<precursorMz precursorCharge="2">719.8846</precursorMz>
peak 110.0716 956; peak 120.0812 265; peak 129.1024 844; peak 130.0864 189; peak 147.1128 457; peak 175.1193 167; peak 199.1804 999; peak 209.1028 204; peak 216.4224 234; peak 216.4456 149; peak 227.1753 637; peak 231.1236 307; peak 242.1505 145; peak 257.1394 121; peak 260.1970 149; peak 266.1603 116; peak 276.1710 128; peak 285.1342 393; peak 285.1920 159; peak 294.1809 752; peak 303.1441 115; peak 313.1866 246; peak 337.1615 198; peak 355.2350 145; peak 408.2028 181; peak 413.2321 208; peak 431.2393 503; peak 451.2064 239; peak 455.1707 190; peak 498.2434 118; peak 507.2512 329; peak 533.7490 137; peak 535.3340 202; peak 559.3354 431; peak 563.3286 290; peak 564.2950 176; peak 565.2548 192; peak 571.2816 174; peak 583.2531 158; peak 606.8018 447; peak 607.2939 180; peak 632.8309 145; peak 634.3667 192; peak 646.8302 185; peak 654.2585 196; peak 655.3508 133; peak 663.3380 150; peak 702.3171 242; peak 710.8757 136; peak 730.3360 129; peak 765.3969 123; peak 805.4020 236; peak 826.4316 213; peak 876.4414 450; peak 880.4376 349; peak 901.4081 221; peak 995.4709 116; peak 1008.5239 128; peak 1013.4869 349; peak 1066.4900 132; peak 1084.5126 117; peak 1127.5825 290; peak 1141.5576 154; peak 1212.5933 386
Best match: LLAGAHAMDKHFK
Match probability: 99%
Mods: none
Monoisotopic mass: 1437.7551 Da
Mass error: -0.3 ppm
Bonds covered: 11 of 12
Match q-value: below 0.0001
Protein match: Glucose-6-phosphate isomerase (PGI, A7LKP5)
Taxon: Echinococcus multilocularis
What each peak is: 110.0716 Imm-H, 120.0812 Imm-F, 129.1024 y1-H2O, 130.0864 y1-NH3, 147.1128 y1, 199.1804 a2, 209.1028 internal AH, 227.1753 b2, 242.1505 internal LAG, 257.1394 internal HF-CO, 266.1603 internal KH, 276.1710 y2-H2O, 285.1342 internal HF, 294.1809 y2, 313.1866 internal LAGA, 337.1615 internal AGAH, 355.2350 b4, 413.2321 y3-H2O, 431.2393 y3, 455.1707 internal HAMD, 498.2434 y8-H2O++, 507.2512 y8++, 535.3340 a6, 559.3354 y4, 563.3286 b6, 564.2950 b11-H2O++, 571.2816 y10++, 606.8018 y11++, 634.3667 b7, 646.8302 b12++, 663.3380 y12++, 710.8757 p-H2O++, 805.4020 y6, 876.4414 y7, 880.4376 b9, 1008.5239 b10, 1013.4869 y8, 1127.5825 b11-H2O, 1141.5576 y10, 1212.5933 y11

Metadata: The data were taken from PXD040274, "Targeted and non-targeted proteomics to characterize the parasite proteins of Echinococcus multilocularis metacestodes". Origin (species): Echinococcus multilocularis. Vesicle tissue lysed in 8 M urea, reduced, alkylated, short SDS-PAGE, lane cut into five slices, in-gel trypsin digestion; nanoLC C18 40-min gradient on Q Exactive, data-dependent top-10 label-free acquisition. Proteins were cut into peptides with trypsin. The data were collected using HCD fragmentation.